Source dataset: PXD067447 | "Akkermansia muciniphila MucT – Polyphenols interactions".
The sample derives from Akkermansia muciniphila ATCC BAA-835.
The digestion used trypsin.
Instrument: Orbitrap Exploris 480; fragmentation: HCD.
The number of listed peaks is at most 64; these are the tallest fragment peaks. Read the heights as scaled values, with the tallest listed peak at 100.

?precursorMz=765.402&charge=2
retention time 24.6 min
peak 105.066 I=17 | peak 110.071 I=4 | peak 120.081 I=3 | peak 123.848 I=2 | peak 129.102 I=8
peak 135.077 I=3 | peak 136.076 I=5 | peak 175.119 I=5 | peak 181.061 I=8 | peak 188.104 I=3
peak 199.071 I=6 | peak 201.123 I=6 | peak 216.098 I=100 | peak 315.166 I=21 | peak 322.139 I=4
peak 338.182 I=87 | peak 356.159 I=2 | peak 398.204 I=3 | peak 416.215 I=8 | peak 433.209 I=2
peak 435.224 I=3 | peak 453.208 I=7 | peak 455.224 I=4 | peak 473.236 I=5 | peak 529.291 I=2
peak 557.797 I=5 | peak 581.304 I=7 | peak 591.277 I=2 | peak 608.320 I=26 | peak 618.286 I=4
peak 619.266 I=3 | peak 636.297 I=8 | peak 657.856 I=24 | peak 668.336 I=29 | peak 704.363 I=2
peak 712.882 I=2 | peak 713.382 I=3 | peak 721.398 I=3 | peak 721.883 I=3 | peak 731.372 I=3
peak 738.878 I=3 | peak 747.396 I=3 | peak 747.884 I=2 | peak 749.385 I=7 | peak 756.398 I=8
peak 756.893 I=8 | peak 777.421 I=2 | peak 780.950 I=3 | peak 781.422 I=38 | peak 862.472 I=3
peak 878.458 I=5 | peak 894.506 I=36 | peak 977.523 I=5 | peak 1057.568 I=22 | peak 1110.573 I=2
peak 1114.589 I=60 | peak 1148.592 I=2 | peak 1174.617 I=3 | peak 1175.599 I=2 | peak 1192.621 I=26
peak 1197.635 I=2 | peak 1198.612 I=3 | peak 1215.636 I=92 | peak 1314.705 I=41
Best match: SQVTGYLLSKDYR, 0.99
PTMs: none | Explained intensity: 90% | Bonds covered: 12 of 12 | From protein: Efflux transporter, RND family, MFP subunit (Amuc_2041, B2UP80) | Location: 72-84 | Species: Akkermansia muciniphila | Order not fixed by the main ion series: none
Marked peaks: 136.076 -> immonium Y, 175.119 -> y1, 188.104 -> a2, 199.071 -> b2-NH3, 201.123 -> internal-VT, 216.098 -> b2, 315.166 -> b3, 322.139 -> internal-TGY, 338.182 -> y2, 398.204 -> b4-H2O, 416.215 -> b4, 435.224 -> internal-TGYL, 453.208 -> y3, 455.224 -> b5-H2O, 473.236 -> b5, 529.291 -> y8++, 557.797 -> y9++, 581.304 -> y4, 608.320 -> y10++, 618.286 -> b6-H2O, 619.266 -> b6-NH3, 636.297 -> b6, 657.856 -> y11++, 668.336 -> y5, 712.882 -> y12-H2O++, 713.382 -> y12-H2O++ M+1, 721.883 -> y12++, 731.372 -> b7-H2O, 749.385 -> b7, 756.398 -> parent-H2O++, 756.893 -> parent-NH3++, 781.422 -> y6, 862.472 -> b8, 894.506 -> y7, 1057.568 -> y8, 1114.589 -> y9, 1174.617 -> b11-H2O, 1175.599 -> b11-NH3, 1192.621 -> b11, 1197.635 -> y10-H2O, 1198.612 -> y10-NH3, 1215.636 -> y10, 1314.705 -> y11